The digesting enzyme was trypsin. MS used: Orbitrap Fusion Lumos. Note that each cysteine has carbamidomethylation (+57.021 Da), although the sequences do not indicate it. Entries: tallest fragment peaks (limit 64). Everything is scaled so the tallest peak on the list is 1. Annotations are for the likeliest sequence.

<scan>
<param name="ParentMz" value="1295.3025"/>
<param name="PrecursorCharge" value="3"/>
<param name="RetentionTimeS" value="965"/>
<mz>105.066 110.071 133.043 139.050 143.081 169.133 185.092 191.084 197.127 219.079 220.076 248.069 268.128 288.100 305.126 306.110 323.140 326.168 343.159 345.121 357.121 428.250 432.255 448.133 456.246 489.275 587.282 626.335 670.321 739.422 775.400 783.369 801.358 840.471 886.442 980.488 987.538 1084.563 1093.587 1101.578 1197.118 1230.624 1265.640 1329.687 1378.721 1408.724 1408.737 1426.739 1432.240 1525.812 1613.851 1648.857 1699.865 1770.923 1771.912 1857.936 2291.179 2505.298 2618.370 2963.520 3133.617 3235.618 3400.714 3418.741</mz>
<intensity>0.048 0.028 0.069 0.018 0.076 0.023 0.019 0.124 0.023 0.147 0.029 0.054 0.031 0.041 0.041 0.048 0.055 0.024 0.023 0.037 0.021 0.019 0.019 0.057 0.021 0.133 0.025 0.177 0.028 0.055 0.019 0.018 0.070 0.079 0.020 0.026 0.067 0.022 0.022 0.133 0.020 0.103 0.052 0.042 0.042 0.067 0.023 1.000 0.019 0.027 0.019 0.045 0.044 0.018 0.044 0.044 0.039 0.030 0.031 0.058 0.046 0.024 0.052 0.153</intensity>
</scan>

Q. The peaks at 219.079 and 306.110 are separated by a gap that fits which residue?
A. The distance between the peaks is 87.031, which fits the residue mass of serine (S), 87.032.

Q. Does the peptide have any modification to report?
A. No, none.

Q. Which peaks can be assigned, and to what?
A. 432.255 -> y4 | 489.275 -> y5 | 626.335 -> y6 | 739.422 -> y7 | 840.471 -> y8 | 987.538 -> y9 | 1101.578 -> y10 | 1230.624 -> y11 | 1329.687 -> y12 | 1426.739 -> y13 | 1525.812 -> y14 | 1699.865 -> y16 | 1770.923 -> y17 | 2291.179 -> y22 | 2505.298 -> y24 | 2618.370 -> y25 | 2963.520 -> y28 | 3133.617 -> y30 | 3418.741 -> y33 | 219.079 -> b2 | 306.110 -> b3 | 1084.563 -> y10-NH3 | 1408.737 -> y13-H2O | 3400.714 -> y33-H2O | 288.100 -> b3-H2O | 448.133 -> b4-H2O | 191.084 -> a2 | 169.133 -> int VP-CO | 185.092 -> int PS | 197.127 -> int VP | 220.076 -> int SC-CO | 248.069 -> int SC | 326.168 -> int PVE | 343.159 -> int VEN | 345.121 -> int SCP | 456.246 -> int PSTGL | 587.282 -> int PVENF | 110.071 -> immonium H | 133.043 -> immonium C(cam)

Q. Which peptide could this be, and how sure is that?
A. SMSCPSTGLTEDILTHIGNVASSVPVENFTIHGGLSR
Chance of being right: 0.99

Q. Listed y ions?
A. y4, y5, y6, y7, y8, y9, y10, y11, y12, y13, y14, y16, y17, y22, y24, y25, y28, y30 and y33.

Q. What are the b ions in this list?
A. b2 and b3.